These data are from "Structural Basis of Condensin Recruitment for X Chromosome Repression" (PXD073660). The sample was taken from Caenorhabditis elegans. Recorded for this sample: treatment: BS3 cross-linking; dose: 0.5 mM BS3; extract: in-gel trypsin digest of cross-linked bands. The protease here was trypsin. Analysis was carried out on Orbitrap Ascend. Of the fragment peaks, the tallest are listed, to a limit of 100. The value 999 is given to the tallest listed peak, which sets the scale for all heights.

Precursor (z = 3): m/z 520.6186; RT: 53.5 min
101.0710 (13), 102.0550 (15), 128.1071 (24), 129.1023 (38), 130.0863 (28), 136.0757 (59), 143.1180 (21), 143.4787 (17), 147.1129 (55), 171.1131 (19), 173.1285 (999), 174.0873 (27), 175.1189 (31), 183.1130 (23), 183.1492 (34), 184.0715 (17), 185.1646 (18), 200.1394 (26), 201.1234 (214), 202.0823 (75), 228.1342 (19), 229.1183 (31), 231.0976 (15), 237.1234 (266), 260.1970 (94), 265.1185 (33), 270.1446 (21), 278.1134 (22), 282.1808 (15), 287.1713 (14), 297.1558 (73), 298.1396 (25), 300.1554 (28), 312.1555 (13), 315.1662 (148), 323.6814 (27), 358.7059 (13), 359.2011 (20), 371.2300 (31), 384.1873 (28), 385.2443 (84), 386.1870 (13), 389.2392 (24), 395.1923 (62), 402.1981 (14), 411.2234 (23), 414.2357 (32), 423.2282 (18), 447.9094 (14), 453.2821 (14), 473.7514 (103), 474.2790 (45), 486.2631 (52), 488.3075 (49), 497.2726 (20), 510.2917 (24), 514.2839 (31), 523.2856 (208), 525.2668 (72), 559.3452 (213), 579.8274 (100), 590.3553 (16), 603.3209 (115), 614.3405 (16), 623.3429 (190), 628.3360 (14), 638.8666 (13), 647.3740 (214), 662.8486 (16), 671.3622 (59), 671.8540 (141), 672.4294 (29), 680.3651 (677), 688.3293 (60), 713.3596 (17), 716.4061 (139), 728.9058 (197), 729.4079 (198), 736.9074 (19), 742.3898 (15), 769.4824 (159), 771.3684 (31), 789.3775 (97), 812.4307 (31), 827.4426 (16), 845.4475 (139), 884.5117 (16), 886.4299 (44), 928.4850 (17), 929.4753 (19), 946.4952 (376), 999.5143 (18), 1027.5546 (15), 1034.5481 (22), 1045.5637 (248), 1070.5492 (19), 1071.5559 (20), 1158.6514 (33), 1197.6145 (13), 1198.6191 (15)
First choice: SLNSIVTELENK(cam)R
Probability correct: 0.70
Runners-up: n/a
Assigned peaks:
imm. E	102.0550
a2	173.1285
int(NS-CO)	174.0873
y1	175.1189
b2-H2O	183.1130
int(NS-H2O)	184.0715
int(LN-CO)	200.1394
b2	201.1234
int(NS)	202.0823
int(LN)	228.1342
int(TE)	231.0976
a3	287.1713
b3-H2O	297.1558
b3-NH3	298.1396
b3	315.1662
y5^2+	358.7059
b4-H2O	384.1873
b4	402.1981
int(NSIV)	414.2357
y6^2+	423.2282
y7^2+	473.7514
y3	474.2790
b5-H2O	497.2726
y8-H2O^2+	514.2839
y8^2+	523.2856
y9^2+	579.8274
y4	603.3209
y10^2+	623.3429
y11-H2O^2+	671.3622
y11-NH3^2+	671.8540
y11^2+	680.3651
y5	716.4061
y12^2+	736.9074
y6-H2O	827.4426
y6	845.4475
y7-H2O	928.4850
y7-NH3	929.4753
y7	946.4952
y8-H2O	1027.5546
y8	1045.5637
y9	1158.6514